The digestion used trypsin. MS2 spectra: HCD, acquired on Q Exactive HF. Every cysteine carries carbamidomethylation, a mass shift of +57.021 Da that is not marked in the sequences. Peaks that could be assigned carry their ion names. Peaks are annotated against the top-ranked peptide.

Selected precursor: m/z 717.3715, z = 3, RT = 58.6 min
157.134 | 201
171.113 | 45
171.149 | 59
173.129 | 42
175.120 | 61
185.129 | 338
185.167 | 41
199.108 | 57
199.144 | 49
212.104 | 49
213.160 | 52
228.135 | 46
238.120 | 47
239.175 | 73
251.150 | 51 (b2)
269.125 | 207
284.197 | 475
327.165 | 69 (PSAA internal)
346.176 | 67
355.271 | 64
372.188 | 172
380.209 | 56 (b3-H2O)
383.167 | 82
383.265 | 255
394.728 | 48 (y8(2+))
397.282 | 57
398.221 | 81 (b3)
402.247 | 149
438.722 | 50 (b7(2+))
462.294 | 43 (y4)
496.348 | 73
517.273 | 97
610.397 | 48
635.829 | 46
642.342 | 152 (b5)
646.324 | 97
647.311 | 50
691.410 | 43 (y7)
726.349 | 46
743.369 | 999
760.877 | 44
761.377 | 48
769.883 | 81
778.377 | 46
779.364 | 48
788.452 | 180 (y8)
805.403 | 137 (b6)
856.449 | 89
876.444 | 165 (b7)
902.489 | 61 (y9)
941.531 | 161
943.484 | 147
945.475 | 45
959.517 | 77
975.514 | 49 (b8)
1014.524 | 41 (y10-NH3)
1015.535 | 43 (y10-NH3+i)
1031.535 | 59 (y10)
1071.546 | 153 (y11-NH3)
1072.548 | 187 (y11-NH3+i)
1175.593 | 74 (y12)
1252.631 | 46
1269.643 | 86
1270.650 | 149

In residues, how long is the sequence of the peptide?
A total of 20 residues.

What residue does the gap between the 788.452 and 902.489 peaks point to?
The two peaks differ by 114.037; this matches asparagine (N), residue mass 114.043.

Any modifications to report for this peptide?
No reportable modification.

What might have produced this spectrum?
HLFPFYAVSGENPSAATLTK
Estimated probability: 99%